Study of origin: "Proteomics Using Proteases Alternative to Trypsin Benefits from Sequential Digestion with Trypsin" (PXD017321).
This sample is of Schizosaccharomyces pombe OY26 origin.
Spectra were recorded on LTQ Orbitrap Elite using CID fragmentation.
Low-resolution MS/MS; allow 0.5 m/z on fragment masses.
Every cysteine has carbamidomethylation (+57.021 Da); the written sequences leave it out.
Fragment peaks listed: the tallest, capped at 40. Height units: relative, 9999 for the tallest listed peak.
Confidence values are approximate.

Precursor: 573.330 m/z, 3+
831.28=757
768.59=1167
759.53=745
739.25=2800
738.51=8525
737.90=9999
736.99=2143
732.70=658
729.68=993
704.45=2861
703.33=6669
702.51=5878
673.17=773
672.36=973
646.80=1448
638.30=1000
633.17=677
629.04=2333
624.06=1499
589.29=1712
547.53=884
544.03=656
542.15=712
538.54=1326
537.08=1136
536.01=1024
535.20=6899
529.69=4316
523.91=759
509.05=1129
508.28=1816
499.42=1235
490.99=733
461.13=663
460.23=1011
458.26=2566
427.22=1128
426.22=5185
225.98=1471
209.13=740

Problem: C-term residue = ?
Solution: Arginine (R).

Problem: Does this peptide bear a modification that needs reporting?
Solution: None to report.

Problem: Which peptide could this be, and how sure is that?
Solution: DKAFLKALKNYPGPR
Estimated probability: 99%
Other possibilities: nothing close

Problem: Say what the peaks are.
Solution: b(2)-H2O 225.98, y(4) 426.22, y(4) iso1 427.22, b(9)-H2O++ or y(9)-H2O++ 499.42, y(9)++ or b(9)++ 508.28, y(14)+++ 535.20, y(5) 589.29, y(11)++ 629.04, b(11)++ 646.80, y(12)++ 702.51, y(6) 703.33, y(6) iso1 704.45, y(13)++ 737.90, y(7) 831.28

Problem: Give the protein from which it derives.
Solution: Plasma membrane ATPase 1 (pma1, P09627), residues 421 to 435.

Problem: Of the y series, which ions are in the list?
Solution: y4, y5, y6, y7, y11, y12, y13 and y14.

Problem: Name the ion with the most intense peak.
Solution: The identity of the m/z 737.90 peak is y(13)++: the last 13 residues (AFLKALKNYPGPR), charge 2+.

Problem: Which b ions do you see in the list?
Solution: b11.